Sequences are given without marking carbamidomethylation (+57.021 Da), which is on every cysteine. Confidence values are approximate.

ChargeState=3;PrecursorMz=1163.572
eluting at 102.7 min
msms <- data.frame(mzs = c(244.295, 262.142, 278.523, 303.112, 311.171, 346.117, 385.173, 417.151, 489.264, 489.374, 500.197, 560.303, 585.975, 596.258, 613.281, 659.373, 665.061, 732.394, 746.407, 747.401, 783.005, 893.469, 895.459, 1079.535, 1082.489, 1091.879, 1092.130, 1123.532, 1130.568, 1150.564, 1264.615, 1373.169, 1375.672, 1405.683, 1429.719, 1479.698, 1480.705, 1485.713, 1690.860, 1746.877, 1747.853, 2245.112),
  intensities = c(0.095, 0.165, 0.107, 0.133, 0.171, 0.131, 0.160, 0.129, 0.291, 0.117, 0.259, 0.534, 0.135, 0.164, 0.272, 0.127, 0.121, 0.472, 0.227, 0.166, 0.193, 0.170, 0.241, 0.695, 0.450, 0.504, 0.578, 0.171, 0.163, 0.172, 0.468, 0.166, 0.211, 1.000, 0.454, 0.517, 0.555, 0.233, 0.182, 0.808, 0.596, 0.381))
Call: ACANTIIEENKPGETIGPISQ(deam)NAGEFSVANLDK
Certainty: 50%
Other contenders: ACANTIIEEN(deam)KPGETIGPISQNAGEFSVANLDK (prob. 25%)
Observed mass: 3487.694 Da
Annotation under the best match: 262.142 y2 | 489.264 y4 | 560.303 y5 | 659.373 y6 | 746.407 y7 | 893.469 y8 | 1079.535 y10 | 1150.564 y11 | 1264.615 y12 | 1480.705 y14 | 1690.860 y16 | 1747.853 y17 | 2245.112 y22 | 1373.169 y26^2 | 1429.719 y27^2 | 303.112 b3 | 417.151 b4 | 1375.672 y13-18 | 500.197 b5-18 | 613.281 b6-18 | 346.117 internal CAN | 385.173 internal PGET

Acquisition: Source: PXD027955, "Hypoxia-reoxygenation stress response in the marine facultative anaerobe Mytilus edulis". The analysed material came from Mytilus edulis. Experimental condition: material: digestive gland mitochondria; extract: phosphoprotein enrichment; treatment: normoxic control. Peptides were produced with trypsin as the protease. Mass spectrometer used: Q Exactive.